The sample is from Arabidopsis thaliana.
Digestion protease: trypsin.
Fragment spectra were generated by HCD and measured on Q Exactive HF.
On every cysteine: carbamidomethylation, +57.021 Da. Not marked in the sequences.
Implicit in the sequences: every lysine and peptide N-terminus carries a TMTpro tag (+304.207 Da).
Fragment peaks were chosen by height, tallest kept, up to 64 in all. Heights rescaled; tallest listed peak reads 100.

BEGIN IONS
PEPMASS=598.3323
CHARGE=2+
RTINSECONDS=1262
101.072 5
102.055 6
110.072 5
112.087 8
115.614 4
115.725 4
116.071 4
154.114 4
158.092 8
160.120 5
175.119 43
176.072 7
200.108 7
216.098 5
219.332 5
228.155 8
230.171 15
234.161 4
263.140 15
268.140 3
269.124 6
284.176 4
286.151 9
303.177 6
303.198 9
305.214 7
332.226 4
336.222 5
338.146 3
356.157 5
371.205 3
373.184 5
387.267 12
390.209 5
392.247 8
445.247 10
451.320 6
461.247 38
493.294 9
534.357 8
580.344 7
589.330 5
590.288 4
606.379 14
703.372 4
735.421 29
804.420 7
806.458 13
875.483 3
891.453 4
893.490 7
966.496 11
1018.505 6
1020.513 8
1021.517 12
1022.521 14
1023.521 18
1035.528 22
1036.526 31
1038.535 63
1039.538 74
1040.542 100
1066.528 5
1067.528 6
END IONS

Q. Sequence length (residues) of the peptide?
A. 8 residues in total.

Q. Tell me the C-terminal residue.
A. Arginine, symbol R.

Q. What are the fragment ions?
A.
175.12	y_1 +R
303.18	y_2 +Q
390.21	y_3 +S
461.25	y_4 +A
590.29	y_5 +E
703.37	y_6 +L
804.42	y_7 +T
392.25	b_1 +S
493.29	b_2 +T
606.38	b_3 +L
735.42	b_4 +E
806.46	b_5 +A
893.49	b_6 +S
158.09	y_1-NH3
286.15	y_2-NH3
373.18	y_3-NH3
875.48	b_6-H2O
589.33	p-H2O++
101.07	imm. Q
102.06	imm. E
112.09	imm. R-NH3
305.21	intact tag

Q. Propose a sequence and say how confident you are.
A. STLEASQR
Posterior probability: 99%

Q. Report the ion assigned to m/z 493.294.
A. m/z 493.294 is assigned as b_2, that is, the first 2 residues (ST), charge 1+.

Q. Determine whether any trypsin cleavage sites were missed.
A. No.